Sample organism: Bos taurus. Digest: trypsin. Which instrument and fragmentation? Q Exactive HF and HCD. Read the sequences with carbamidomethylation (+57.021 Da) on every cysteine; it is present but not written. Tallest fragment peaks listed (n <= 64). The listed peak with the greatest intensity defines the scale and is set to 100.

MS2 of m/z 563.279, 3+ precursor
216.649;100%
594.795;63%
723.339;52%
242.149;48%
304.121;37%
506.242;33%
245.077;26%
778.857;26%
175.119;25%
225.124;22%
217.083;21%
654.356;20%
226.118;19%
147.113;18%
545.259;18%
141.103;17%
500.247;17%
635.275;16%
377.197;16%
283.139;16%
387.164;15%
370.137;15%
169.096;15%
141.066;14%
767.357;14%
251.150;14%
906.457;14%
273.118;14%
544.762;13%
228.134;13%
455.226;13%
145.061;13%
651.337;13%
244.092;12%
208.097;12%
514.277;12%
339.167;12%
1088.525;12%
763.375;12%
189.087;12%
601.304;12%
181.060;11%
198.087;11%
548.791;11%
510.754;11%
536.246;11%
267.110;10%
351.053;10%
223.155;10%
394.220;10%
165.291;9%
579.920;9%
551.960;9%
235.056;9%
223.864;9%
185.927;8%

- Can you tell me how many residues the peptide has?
  Residues: 17.

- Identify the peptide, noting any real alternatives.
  {"SGQNLPAGGPASHQNPR": 0.99}

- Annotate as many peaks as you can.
  - y12^2, 594.795
- y1, 175.119
- int PAG, 226.118
- b5, 500.247
- int PAGG, 283.139
- b4, 387.164
- b4-NH3, 370.137
- y8, 906.457
- b3, 273.118
- b2, 145.061
- y5, 651.337
- y4, 514.277
- y15-H2O^2, 763.375
- y10^2, 510.754

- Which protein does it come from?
  Centrosomal protein of 41 kDa (CEP41, F1MUG2), residues 344 to 360.

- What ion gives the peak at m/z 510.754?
  m/z 510.754, ion y10^2, the last 10 residues (GGPASHQNPR), charge 2+.